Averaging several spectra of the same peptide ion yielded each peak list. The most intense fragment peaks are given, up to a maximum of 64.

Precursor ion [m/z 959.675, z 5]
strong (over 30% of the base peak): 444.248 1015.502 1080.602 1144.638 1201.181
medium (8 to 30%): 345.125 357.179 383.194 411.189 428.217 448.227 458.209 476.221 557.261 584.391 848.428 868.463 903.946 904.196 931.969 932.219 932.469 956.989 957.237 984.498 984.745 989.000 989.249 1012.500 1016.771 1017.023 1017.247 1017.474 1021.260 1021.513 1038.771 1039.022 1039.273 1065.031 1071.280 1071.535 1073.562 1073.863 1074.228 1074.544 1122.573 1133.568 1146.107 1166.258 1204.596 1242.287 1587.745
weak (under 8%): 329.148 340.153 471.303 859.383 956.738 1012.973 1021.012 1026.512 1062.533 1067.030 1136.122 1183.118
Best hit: LRLN(+0.98)EAEQVLDM(+15.99)FGDHFGLNIVHVPAEDRFLSALAGENDPEAK (0.40); LRLNEAEQVLDM(+15.99)FGDHFGLN(+0.98)IVHVPAEDRFLSALAGENDPEAK (0.20)
Same sequence; the site is what is uncertain.
Ions assigned (best match): int. AEQ 329.15, int. EQV 357.18, int. AEQV 428.22, y4+ 444.25, y8+ 859.38, y19++ 1015.50, b27+++ 1021.51, y20++ 1065.03, y31+++ 1122.57, y21++ 1133.57

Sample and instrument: This one is from Escherichia coli. Fragmentation used: HCD.